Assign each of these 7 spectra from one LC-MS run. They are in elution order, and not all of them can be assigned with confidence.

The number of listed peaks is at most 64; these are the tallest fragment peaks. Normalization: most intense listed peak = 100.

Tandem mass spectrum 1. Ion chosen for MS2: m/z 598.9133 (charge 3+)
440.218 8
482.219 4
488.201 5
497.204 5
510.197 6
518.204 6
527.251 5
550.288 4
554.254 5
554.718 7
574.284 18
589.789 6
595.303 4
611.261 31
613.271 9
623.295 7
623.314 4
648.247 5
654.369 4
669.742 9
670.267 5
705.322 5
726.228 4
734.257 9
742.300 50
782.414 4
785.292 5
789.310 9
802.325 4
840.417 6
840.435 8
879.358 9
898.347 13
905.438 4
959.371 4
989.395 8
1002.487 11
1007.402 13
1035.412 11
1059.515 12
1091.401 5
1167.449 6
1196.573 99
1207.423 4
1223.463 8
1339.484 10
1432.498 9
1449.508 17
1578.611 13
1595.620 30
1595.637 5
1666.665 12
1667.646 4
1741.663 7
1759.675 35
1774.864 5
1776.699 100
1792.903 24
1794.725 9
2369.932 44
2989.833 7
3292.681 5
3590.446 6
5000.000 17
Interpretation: QAKEDDDNHMEFC(cam)R
Estimated probability: 0.99
Modifications: carbamidomethylation on C13
Mass error: +4.6 ppm
Intensity explained: 36%
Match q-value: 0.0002
Peak labels:
b4-NH3: 440.218
y3: 482.219
y7-H2O 2+: 488.201
y7 2+: 497.204
b9-H2O 2+: 518.204
b5-H2O: 554.254
y8 2+: 554.718
y4: 611.261
b11-H2O 2+: 648.247
y10 2+: 669.742
b6-NH3: 670.267
y11 2+: 734.257
y5: 742.300
b7-NH3: 785.292
y12-H2O 2+: 789.310
b7: 802.325
y6: 879.358
b8-H2O: 898.347
b9-H2O: 1035.412
y8-NH3: 1091.401
b10-NH3: 1167.449
y9: 1223.463
y11-H2O: 1449.508
y12-NH3: 1578.611
y12: 1595.620
y13: 1666.665
parent: 1794.725
Likely co-fragmented peptide: HGPSLMPGGSEK, charge 2, m/z 598.79; its peaks: y6 574.284, b6 623.295, y7 705.322, y9 905.438, y10 1002.487, y11 1059.515

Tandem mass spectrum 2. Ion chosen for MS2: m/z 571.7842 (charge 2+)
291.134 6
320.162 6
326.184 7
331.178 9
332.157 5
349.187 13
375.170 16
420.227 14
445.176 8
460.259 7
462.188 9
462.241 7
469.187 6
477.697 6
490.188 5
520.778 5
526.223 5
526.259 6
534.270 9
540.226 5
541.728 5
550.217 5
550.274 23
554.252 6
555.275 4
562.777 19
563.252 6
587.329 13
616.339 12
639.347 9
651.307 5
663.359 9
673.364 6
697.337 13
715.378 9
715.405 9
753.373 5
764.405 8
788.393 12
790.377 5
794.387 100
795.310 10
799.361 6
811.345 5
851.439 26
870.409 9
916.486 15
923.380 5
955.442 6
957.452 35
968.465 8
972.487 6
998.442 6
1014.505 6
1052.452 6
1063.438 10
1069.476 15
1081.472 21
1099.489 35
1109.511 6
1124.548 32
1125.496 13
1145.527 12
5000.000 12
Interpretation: GKYPYNLC(cam)K
Estimated probability: 0.99
Modifications: carbamidomethylation on C8
Mass error: -4.5 ppm
Intensity explained: 29%
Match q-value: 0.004
Peak labels:
b3-H2O: 331.178
b3-NH3: 332.157
b3: 349.187
y3: 420.227
y4: 534.270
parent-H2O 2+: 562.777
y5: 697.337
y6: 794.387
y7: 957.452

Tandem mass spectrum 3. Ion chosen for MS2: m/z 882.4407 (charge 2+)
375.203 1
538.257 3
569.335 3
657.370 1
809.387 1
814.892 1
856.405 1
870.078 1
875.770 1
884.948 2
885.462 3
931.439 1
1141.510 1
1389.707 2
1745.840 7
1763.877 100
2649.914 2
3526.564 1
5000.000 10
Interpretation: MLEQSGERPVVYNNK
Estimated probability: 0.90
Modifications: none
Mass error: -0.2 ppm
Intensity explained: 6%
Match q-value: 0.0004
Peak labels:
y3: 375.203
y4: 538.257
b14 2+: 809.387
b8: 931.439
b12: 1389.707

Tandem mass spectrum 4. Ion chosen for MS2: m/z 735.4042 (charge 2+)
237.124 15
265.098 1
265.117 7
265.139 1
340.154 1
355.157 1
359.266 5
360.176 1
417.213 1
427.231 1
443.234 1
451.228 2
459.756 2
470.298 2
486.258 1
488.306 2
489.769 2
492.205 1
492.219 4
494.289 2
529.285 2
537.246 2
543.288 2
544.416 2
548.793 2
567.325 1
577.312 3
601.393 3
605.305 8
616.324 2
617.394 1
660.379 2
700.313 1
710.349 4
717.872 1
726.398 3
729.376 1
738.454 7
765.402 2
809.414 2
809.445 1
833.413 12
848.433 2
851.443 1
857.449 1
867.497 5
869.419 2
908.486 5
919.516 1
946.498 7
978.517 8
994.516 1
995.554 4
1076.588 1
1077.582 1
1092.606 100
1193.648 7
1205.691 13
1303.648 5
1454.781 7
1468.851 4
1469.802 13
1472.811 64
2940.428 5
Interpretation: TYIPQEHIEVIK
Estimated probability: 0.99
Modifications: none
Mass error: +0.9 ppm
Intensity explained: 52%
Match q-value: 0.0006
Peak labels:
a2: 237.124
b2: 265.117
y3: 359.266
y4-H2O: 470.298
y4: 488.306
y8-NH3 2+: 489.769
PQEH internal: 492.219
y5: 601.393
PQEHI internal: 605.305
parent-H2O 2+: 726.398
y6: 738.454
y7: 867.497
b7: 869.419
y8: 995.554
y9: 1092.606
y10: 1205.691
parent: 1469.802

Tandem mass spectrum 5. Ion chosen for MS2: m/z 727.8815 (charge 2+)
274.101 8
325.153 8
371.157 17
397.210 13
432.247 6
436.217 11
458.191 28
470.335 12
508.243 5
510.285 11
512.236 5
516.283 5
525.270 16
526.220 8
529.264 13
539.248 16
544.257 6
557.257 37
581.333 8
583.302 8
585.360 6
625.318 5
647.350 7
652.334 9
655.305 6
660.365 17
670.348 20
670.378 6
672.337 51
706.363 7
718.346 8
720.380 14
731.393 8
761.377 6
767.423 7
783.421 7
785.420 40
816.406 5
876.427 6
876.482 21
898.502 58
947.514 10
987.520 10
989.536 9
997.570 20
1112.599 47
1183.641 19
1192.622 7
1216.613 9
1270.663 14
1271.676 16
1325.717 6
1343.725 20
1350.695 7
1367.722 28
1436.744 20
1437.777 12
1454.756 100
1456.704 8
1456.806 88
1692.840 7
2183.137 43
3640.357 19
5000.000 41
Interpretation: SPSADVLIFNYTK
Estimated probability: 0.99
Modifications: none
Mass error: +2.2 ppm
Intensity explained: 53%
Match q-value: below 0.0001
Peak labels:
SAD internal: 274.101
b4-H2O: 325.153
PSAD internal: 371.157
b5: 458.191
y4-NH3: 508.243
y4: 525.270
a6: 529.264
b6-H2O: 539.248
b6: 557.257
b7-H2O: 652.334
y5-NH3: 655.305
b7: 670.348
y5: 672.337
y6-H2O: 767.423
b8: 783.421
y6: 785.420
y7: 898.502
y8: 997.570
y9: 1112.599
y10: 1183.641
y11: 1270.663
y11 13C: 1271.676
y12-NH3: 1350.695
y12: 1367.722
parent: 1454.756

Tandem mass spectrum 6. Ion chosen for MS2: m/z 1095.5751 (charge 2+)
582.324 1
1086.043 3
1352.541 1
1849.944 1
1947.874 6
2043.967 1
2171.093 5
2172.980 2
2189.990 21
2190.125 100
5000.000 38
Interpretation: VQLENEKQSLEEEINFLK
Estimated probability: 0.60
Peak labels:
y15: 1849.944
parent: 2190.125

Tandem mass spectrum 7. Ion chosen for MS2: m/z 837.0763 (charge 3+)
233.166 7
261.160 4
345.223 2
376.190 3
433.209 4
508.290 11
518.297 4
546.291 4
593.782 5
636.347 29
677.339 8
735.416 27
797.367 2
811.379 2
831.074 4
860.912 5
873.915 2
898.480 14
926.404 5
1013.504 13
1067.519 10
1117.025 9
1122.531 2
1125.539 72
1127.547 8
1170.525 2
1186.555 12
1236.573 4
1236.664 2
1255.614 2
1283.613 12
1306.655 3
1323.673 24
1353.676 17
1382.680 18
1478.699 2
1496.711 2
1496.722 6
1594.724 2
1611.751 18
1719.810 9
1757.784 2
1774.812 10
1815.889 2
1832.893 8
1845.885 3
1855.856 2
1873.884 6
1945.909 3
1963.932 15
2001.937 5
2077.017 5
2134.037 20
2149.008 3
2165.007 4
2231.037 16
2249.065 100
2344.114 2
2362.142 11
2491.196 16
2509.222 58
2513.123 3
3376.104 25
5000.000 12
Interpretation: FIDGLMIHSGDPVNDYVQYAVR
Estimated probability: 0.99
Modifications: none
Mass error: -1.5 ppm
Intensity explained: 74%
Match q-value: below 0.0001
Peak labels:
a2: 233.166
b2: 261.160
y3: 345.223
b3: 376.190
b4: 433.209
y4: 508.290
a5: 518.297
b5: 546.291
b11 2+: 593.782
y5: 636.347
b6: 677.339
y6: 735.416
b15-H2O 2+: 797.367
parent-H2O 3+: 831.074
y7: 898.480
y8: 1013.504
y19 2+: 1067.519
y9: 1127.547
b11: 1186.555
a12: 1255.614
b12: 1283.613
y11-NH3: 1306.655
y11: 1323.673
b13: 1382.680
b14-H2O: 1478.699
b14: 1496.722
b15-NH3: 1594.724
b15: 1611.751
y15: 1719.810
b16-NH3: 1757.784
b16: 1774.812
y16: 1832.893
a17: 1845.885
b17-H2O: 1855.856
b17: 1873.884
y17-H2O: 1945.909
y17: 1963.932
b18: 2001.937
y18: 2077.017
y19: 2134.037
b19: 2165.007
y20-H2O: 2231.037
y20: 2249.065
y21: 2362.142
parent: 2509.222

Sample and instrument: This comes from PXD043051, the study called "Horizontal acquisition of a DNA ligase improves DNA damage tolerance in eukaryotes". Organism(s): Adineta vaga. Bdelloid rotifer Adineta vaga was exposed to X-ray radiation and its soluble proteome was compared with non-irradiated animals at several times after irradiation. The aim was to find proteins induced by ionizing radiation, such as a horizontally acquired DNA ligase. Sample details: material: whole animal soluble protein extract. Proteins were digested with trypsin. The instrument in this experiment was timsTOF Pro.